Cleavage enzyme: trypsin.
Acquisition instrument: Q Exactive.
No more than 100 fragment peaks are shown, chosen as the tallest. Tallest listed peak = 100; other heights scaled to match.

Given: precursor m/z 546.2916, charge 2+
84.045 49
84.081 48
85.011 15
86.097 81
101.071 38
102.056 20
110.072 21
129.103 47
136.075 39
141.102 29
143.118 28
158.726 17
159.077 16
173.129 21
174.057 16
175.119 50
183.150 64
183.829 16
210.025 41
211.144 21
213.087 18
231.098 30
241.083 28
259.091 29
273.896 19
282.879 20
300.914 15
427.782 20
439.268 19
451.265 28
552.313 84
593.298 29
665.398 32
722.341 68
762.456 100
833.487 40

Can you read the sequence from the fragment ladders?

From precursor m/z 546.2916 and charge 2+, the neutral mass comes to 1090.569 Da.

We read the y series from the C-terminus, starting from water plus a proton (19.018):
y1 175.119: +156.101 = R
y3 451.265: +276.146 = a gap that could be L/I + Y
y4 552.313: +101.048 = T
y5 665.398: +113.085 = L/I
y6 762.456: +97.058 = P
y7 833.487: +71.031 = A
Delta (MH+ - last y): 258.09 = a mass that would fit E + E

Together the steps give <258.09>APLT<276.146>R, with each open stretch written as its mass. L = Leu or Ile.

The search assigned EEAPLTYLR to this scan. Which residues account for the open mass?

258.09: EE, 258.085 by calculation
276.146: YL, 276.147 by calculation
Its calculated mass is 1090.566 Da, and the precursor gives 1090.569.

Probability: 99%
Explained peaks: immonium E-H2O 84.05 | immonium L/I 86.10 | a1+ 102.06 | immonium Y 136.08 | y1+ 175.12 | int PL-CO 183.15 | int PL 211.14 | a2+ 231.10 | b2-H2O+ 241.08 | b2+ 259.09 | y3+ 451.27 | y4+ 552.31 | y5+ 665.40 | y6+ 762.46 | y7+ 833.49